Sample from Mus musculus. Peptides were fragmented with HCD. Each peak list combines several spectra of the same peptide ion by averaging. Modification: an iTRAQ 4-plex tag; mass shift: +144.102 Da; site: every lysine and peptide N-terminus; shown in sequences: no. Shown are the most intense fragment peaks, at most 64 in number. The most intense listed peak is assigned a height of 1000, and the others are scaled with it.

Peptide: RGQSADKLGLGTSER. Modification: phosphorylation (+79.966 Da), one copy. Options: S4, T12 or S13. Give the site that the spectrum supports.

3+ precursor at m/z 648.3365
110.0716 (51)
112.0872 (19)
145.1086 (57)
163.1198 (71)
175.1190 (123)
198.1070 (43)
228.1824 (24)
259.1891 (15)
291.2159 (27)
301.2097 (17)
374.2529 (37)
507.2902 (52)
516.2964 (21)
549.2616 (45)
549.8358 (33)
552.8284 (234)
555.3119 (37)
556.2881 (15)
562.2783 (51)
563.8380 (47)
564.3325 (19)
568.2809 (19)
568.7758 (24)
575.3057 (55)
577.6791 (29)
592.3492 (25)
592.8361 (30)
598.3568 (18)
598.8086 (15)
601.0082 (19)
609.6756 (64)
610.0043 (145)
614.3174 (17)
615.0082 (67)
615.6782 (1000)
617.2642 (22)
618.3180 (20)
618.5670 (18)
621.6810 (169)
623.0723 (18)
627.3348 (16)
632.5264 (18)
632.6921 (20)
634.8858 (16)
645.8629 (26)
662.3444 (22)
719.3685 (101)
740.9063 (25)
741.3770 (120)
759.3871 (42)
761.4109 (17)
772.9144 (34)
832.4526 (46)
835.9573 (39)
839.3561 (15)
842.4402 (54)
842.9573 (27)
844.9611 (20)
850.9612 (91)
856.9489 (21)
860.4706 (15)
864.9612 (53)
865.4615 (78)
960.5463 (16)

There is a fit between y9++ at 552.8284, y7+ at 719.3685 and y8+ at 832.4526 and S4, and none between y9++ at 552.8284, y7+ at 719.3685 and y8+ at 832.4526 and T12. A fit to y9++ at 552.8284, y7+ at 719.3685 and y8+ at 832.4526 is obtained with S4 and not with S13. RGQS[Phospho]ADKLGLGTSER, modified at S4.

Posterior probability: 0.99
Peak annotations:
615.6782,parent-H3PO4+++
552.8284,y9++
175.1190,y1+
741.3770,b6-H3PO4+
719.3685,y7+
145.1086,tag ion
507.2902,b7-H3PO4++
563.8380,b8-H3PO4++
832.4526,y8+
549.2616,y5+
835.9573,b14-H3PO4++
555.3119,b4-H3PO4+
772.9144,y14-H3PO4++
645.8629,y11++
592.3492,b9-H3PO4++
662.3444,y6+
564.3325,b8-H3PO4++ M+1
112.0872,imm R-NH3
301.2097,b1+
839.3561,b6+
556.2881,b7++